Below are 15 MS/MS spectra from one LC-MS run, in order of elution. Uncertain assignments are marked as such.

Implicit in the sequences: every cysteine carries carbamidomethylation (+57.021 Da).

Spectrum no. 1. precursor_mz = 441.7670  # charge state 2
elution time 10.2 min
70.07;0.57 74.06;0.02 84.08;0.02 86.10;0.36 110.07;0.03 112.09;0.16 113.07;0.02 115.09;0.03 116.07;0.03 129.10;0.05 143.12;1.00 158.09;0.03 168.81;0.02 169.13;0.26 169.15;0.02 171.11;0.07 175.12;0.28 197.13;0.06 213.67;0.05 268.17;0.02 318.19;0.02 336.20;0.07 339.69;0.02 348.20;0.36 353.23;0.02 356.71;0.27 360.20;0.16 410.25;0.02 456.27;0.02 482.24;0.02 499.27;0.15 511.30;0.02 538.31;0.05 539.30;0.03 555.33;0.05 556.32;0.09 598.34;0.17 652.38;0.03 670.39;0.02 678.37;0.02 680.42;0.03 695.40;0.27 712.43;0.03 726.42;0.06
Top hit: GLPVRGQR
Match confidence: 30%
Identified fragments:
- 70.07: immonium P
- 86.10: immonium L/I
- 112.09: immonium R-NH3
- 143.12: a(2)
- 158.09: y(1)-NH3
- 169.13: PV-CO internal
- 171.11: b(2)
- 175.12: y(1)
- 197.13: PV internal
- 268.17: b(3)
- 348.20: y(6)-NH3++
- 356.71: y(6)++
- 360.20: y(3)
- 410.25: PVRG internal
- 499.27: y(4)-NH3
- 538.31: PVRGQ internal
- 598.34: y(5)-NH3
- 695.40: y(6)-NH3
- 712.43: y(6)

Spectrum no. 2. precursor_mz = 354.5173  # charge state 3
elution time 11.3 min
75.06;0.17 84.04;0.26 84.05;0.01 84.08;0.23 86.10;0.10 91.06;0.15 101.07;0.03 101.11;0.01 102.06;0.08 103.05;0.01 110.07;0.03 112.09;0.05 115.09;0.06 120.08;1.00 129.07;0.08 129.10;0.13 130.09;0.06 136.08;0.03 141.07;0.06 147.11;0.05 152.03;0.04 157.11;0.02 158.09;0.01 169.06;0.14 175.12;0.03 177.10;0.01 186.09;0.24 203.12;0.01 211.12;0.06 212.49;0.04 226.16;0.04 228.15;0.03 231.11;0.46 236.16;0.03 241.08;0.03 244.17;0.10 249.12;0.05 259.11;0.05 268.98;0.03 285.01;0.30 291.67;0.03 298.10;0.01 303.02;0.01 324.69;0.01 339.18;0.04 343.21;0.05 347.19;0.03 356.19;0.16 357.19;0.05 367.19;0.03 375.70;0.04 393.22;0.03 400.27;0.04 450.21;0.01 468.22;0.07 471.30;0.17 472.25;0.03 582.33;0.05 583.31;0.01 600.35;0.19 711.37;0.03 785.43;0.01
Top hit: unknown

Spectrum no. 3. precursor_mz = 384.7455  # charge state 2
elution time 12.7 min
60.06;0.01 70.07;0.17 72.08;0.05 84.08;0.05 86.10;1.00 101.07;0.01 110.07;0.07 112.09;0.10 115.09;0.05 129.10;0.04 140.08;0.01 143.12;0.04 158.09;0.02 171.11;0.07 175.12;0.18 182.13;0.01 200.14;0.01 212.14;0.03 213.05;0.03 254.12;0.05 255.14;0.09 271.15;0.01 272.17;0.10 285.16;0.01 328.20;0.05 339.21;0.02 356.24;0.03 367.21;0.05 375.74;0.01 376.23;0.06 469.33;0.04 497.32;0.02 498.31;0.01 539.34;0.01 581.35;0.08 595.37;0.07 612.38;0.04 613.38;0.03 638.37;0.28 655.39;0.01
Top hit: LGGRIPR
Match confidence: 60%
Identified fragments:
- 70.07: immonium P
- 86.10: immonium L/I
- 112.09: immonium R-NH3
- 143.12: a(2)
- 158.09: y(1)-NH3
- 171.11: b(2)
- 175.12: y(1)
- 200.14: a(3)
- 255.14: y(2)-NH3
- 271.15: GGR internal
- 272.17: y(2)
- 328.20: y(6)++
- 375.74: p-H2O++
- 376.23: p-NH3++
- 469.33: a(5)
- 497.32: b(5)
- 581.35: y(5)-NH3
- 638.37: y(6)-NH3
- 655.39: y(6)

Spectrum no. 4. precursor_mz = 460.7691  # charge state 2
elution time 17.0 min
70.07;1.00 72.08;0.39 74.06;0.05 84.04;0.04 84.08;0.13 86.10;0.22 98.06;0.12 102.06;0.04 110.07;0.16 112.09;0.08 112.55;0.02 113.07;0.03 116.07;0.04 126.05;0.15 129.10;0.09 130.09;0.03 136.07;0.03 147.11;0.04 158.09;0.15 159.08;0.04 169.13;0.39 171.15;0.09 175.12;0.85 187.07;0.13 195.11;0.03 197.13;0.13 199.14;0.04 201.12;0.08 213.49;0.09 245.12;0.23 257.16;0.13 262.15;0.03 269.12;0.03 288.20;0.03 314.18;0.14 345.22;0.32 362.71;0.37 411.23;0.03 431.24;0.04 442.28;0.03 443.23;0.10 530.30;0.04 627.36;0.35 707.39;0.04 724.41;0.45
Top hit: VPPPVGAQR
Match confidence: 95%
Monoisotopic mass: 919.5240 Da | Precursor error: -0.3 ppm | Bonds covered: 6 of 8 | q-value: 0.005
Identified fragments:
- 70.07: immonium P
- 72.08: immonium V
- 84.04: immonium Q-NH3
- 112.09: immonium R-NH3
- 158.09: y(1)-NH3
- 169.13: a(2)
- 175.12: y(1)
- 195.11: PP internal
- 197.13: b(2)
- 314.18: y(6)++
- 362.71: y(7)++
- 411.23: y(8)++
- 431.24: y(4)
- 530.30: y(5)
- 627.36: y(6)
- 707.39: y(7)-NH3
- 724.41: y(7)

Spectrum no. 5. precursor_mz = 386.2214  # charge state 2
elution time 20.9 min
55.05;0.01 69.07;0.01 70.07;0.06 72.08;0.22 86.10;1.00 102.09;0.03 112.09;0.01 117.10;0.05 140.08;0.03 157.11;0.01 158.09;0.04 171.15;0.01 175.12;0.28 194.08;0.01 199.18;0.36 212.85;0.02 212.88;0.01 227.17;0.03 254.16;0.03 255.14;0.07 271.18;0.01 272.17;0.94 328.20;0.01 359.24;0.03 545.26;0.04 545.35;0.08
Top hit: unassigned

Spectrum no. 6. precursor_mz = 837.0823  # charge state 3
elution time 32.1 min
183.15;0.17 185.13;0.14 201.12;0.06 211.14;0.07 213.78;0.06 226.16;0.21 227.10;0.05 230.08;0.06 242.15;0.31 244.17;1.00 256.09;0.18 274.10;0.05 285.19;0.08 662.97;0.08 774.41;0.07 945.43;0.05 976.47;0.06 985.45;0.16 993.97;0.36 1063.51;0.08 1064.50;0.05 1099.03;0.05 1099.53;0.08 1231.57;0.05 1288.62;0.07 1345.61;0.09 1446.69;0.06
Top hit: no confident match

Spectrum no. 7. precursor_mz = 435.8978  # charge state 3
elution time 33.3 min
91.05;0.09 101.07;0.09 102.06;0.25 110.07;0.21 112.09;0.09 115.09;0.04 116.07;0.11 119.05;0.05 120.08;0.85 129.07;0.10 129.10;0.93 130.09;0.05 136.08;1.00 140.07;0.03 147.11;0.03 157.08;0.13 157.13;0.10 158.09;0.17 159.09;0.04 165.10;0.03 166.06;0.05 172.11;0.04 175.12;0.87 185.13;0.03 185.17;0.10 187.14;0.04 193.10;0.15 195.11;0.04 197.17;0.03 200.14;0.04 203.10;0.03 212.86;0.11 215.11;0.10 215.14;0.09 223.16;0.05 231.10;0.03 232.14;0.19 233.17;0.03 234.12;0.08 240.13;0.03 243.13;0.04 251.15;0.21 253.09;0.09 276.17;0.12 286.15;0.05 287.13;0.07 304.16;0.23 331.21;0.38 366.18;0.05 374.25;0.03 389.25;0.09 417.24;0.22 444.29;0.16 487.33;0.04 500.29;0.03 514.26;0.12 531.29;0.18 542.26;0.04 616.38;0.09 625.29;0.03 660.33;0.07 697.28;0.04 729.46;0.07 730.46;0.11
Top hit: FKIEQENLER
Match confidence: 98%
Monoisotopic mass: 1304.6725 Da | Precursor error: -0.7 ppm | Bonds covered: 7 of 9 | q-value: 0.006
Identified fragments:
- 101.07: immonium Q
- 102.06: immonium E
- 112.09: immonium R-NH3
- 120.08: immonium F
- 158.09: y(1)-NH3
- 175.12: y(1)
- 276.17: b(2)
- 286.15: y(2)-H2O
- 287.13: y(2)-NH3
- 304.16: y(2)
- 389.25: b(3)
- 417.24: y(3)
- 500.29: b(4)-H2O
- 514.26: y(4)-NH3
- 531.29: y(4)
- 660.33: y(5)

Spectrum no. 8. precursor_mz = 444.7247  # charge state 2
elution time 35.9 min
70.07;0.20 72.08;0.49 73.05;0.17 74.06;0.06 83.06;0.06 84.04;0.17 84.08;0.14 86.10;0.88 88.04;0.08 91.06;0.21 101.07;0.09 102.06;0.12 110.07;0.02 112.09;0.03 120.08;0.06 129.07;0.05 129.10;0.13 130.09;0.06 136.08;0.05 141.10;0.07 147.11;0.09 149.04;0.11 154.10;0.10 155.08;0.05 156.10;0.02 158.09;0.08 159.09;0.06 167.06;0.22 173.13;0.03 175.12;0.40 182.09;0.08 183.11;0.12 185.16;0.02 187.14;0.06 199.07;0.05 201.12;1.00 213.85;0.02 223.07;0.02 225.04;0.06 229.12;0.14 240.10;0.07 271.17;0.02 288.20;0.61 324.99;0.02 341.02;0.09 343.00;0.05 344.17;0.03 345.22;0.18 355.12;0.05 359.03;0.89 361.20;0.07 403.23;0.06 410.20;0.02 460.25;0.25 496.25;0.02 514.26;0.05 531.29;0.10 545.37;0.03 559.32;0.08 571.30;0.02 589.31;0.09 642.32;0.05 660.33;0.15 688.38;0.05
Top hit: DLEQDIR
Match confidence: 85%
Monoisotopic mass: 887.4349 Da | Precursor error: -0.0 ppm | Bonds covered: 5 of 6 | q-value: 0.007
Identified fragments:
- 84.04: immonium E-H2O
- 86.10: immonium L/I
- 88.04: a(1)
- 101.07: immonium Q
- 102.06: immonium E
- 112.09: immonium R-NH3
- 158.09: y(1)-NH3
- 175.12: y(1)
- 201.12: a(2)
- 229.12: b(2)
- 271.17: y(2)-NH3
- 288.20: y(2)
- 403.23: y(3)
- 514.26: y(4)-NH3
- 531.29: y(4)
- 642.32: y(5)-H2O
- 660.33: y(5)

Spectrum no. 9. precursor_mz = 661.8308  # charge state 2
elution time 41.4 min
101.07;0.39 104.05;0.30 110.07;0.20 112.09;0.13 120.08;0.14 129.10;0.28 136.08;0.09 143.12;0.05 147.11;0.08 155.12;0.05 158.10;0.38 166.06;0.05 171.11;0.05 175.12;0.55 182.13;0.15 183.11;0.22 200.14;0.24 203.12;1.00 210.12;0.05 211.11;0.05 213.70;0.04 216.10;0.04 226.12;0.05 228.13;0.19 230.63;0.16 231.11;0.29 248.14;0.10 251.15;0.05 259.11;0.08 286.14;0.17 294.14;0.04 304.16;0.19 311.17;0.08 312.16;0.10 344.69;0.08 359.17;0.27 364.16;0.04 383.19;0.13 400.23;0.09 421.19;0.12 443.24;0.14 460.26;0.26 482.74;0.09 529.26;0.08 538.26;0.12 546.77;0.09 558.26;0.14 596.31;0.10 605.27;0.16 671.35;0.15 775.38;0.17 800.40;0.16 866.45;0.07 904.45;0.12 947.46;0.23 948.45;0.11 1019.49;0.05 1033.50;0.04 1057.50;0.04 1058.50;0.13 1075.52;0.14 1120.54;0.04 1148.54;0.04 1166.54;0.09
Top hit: none found

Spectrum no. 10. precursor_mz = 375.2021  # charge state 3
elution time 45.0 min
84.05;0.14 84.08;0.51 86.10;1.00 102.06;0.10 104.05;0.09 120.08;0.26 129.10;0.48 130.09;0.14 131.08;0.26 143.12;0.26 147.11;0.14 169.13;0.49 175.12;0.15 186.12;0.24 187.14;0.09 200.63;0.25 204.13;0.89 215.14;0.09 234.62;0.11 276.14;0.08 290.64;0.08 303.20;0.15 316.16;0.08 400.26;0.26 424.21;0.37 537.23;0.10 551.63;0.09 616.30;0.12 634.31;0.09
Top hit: no peptide assigned

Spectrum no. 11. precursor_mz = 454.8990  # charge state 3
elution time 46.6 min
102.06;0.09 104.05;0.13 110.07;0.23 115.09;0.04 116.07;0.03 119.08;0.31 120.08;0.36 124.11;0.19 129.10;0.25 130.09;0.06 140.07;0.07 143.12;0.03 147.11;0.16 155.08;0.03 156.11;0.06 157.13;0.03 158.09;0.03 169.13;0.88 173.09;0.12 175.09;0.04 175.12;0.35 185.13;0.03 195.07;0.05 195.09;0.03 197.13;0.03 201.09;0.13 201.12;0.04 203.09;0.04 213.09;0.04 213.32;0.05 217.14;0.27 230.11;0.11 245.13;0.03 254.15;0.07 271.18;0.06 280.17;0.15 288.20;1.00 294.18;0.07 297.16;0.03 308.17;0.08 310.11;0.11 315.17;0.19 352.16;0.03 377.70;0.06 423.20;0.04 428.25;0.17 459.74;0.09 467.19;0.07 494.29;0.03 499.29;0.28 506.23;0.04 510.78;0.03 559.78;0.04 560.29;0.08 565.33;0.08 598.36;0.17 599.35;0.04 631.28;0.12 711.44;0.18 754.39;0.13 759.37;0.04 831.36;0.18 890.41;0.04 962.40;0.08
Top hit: none found

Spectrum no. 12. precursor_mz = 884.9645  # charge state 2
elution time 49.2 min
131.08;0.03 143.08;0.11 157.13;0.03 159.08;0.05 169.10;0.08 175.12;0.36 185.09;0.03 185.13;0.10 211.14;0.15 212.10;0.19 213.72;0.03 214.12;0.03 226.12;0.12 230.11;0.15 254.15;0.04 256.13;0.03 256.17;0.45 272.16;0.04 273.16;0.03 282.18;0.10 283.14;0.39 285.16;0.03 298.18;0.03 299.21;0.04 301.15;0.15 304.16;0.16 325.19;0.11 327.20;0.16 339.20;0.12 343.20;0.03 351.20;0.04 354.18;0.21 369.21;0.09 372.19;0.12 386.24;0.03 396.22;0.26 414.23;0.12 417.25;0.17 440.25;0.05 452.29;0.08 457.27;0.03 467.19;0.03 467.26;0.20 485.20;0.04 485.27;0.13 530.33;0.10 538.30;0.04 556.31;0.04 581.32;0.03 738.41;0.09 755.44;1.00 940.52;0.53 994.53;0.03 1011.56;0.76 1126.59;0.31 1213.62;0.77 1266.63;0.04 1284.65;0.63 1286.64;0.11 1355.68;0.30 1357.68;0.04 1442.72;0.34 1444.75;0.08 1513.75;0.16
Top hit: unknown

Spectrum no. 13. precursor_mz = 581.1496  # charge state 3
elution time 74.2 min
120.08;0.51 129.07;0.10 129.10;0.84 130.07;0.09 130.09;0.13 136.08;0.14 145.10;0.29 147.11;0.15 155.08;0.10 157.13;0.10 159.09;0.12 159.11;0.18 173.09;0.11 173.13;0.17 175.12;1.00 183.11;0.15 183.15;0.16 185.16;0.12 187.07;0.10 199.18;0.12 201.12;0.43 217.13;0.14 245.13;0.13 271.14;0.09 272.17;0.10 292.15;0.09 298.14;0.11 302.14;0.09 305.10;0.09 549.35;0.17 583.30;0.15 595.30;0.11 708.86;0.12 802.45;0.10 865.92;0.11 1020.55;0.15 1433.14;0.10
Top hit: no confident match

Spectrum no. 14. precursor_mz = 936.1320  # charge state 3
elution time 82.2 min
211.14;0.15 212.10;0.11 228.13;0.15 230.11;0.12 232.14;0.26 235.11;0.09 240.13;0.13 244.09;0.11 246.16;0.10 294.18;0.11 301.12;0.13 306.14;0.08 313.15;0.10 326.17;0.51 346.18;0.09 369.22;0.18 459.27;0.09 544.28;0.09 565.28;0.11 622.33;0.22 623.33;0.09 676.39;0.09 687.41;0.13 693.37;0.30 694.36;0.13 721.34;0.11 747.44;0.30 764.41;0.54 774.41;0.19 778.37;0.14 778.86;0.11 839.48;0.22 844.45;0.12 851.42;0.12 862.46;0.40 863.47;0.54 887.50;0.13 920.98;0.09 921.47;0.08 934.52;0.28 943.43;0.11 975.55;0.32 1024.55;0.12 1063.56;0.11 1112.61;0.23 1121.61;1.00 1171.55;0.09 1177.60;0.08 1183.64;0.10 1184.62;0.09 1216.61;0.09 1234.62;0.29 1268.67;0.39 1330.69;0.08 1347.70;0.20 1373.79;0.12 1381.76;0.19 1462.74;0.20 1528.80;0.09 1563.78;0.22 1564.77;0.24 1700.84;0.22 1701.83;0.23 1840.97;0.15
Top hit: GATPLDFAYAVHTDVGNEAIAAYINGR
Match confidence: 90%
Monoisotopic mass: 2805.3722 Da | Precursor error: +0.7 ppm | Bonds covered: 11 of 26 | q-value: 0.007
Identified fragments:
- 212.10: b(3)-H2O
- 230.11: b(3)
- 232.14: y(2)
- 301.12: GNE internal
- 306.14: AYA internal
- 326.17: PLD internal
- 346.18: y(3)
- 459.27: y(4)
- 544.28: PLDFA internal
- 622.33: y(5)
- 693.37: y(6)
- 721.34: b(14)-H2O++
- 764.41: y(7)
- 1330.69: y(13)-NH3
- 1347.70: y(13)
- 1462.74: y(14)
- 1563.78: y(15)
- 1700.84: y(16)
Likely co-fragmented peptide: INEGYYDLPNTFLFPHLGSAAIEAR, charge 3, m/z 936.80; its peaks: b(2) 228.13, y(2) 246.16, y(8) 774.41, y(9) 887.50, y(10) 1024.55, y(11) 1121.61, y(12) 1268.67, y(13) 1381.76, y(17) 1840.97

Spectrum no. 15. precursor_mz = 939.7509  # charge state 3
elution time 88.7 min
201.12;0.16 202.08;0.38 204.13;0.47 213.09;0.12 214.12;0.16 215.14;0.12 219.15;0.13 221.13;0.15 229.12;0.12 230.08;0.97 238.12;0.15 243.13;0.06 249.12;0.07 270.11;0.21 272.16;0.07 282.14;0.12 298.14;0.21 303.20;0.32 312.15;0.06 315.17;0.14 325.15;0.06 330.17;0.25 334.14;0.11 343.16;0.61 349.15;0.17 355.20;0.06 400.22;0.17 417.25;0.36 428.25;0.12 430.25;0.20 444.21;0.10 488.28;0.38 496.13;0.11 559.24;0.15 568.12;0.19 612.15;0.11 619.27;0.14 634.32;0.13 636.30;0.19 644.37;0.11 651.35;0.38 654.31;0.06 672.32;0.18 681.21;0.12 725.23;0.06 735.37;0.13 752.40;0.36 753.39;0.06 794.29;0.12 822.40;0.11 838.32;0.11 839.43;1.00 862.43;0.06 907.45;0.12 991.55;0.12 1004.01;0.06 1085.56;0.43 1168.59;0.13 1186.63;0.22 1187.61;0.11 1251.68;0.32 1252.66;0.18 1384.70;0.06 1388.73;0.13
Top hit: no reliable match

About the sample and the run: Taxonomy: Hyphomicrobium sp. MC8b. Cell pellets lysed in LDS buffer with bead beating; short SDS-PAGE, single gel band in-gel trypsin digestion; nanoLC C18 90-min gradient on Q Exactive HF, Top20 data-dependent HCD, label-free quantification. Digestion protease: trypsin. The mass spectrometer was Q Exactive HF.